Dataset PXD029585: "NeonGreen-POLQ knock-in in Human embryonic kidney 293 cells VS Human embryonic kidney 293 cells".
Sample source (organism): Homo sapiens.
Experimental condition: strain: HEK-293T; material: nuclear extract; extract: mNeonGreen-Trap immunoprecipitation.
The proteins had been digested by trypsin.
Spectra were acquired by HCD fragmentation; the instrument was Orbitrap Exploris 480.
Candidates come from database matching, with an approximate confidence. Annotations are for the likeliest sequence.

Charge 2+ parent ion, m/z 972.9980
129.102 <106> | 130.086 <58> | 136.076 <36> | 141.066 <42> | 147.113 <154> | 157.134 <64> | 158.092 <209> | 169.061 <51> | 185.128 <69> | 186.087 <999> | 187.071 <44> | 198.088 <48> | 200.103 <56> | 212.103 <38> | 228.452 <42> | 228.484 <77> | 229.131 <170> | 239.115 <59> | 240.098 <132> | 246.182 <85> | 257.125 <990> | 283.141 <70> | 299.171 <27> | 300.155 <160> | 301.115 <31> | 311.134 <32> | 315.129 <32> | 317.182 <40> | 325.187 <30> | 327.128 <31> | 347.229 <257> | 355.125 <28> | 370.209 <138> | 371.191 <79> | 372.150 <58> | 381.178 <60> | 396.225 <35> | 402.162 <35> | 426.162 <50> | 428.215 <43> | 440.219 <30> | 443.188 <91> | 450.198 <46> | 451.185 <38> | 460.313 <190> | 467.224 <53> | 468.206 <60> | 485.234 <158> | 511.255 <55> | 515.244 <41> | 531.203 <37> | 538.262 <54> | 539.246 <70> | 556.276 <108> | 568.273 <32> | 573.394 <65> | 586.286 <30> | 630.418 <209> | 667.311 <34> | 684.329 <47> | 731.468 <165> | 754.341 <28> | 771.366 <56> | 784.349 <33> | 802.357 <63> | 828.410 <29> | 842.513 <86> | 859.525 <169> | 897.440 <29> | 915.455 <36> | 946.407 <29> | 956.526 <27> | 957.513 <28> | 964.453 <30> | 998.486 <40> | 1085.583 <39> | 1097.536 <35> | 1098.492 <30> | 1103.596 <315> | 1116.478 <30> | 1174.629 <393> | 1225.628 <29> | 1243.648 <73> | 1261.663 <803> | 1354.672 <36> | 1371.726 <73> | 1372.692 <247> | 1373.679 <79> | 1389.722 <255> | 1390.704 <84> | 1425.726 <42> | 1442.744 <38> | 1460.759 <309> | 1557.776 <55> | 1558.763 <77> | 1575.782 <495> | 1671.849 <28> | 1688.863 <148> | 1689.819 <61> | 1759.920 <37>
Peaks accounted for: 147.113 y1; 246.182 y2; 347.229 y3; 460.313 y4; 573.394 y5; 630.418 y6; 731.468 y7; 859.525 y8; 1103.596 y10; 1174.629 y11; 1261.663 y12; 1389.722 y13; 1460.759 y14; 1575.782 y15; 1688.863 y16; 1759.920 y17; 186.087 b2; 257.125 b3; 370.209 b4; 485.234 b5; 556.276 b6; 684.329 b7; 771.366 b8; 129.102 y1-H2O; 130.086 y1-NH3; 1085.583 y10-H2O; 1243.648 y12-H2O; 1371.726 y13-H2O; 1372.692 y13-NH3; 1442.744 y14-H2O; 1557.776 y15-H2O; 1558.763 y15-NH3; 1671.849 y16-NH3; 169.061 b2-NH3; 239.115 b3-H2O; 240.098 b3-NH3; 467.224 b5-H2O; 468.206 b5-NH3; 538.262 b6-H2O; 539.246 b6-NH3; 667.311 b7-NH3; 754.341 b8-NH3; 158.092 a2; 229.131 a3; 157.134 int. AL-CO; 185.128 int. AL; 187.071 int. DA; 200.103 int. AQ; 300.155 int. ALD; 315.129 int. DAQ; 371.191 int. AALD; 402.162 int. DAQS; 428.215 int. LDAQ
Best candidate: NAALDAQSAEDQTGLLTVK [very strong, 99%]
Formula: C81H137N23O32
Error: +0.7 ppm
Explained intensity: 81%
Backbone bonds with an ion: 16 of 18
Protein match: Zinc finger protein with KRAB and SCAN domains 4 (ZKSCAN4, Q969J2)
Measured neutral mass: 1943.981 Da
Stretches of unproven order: N1-A2, E10-D11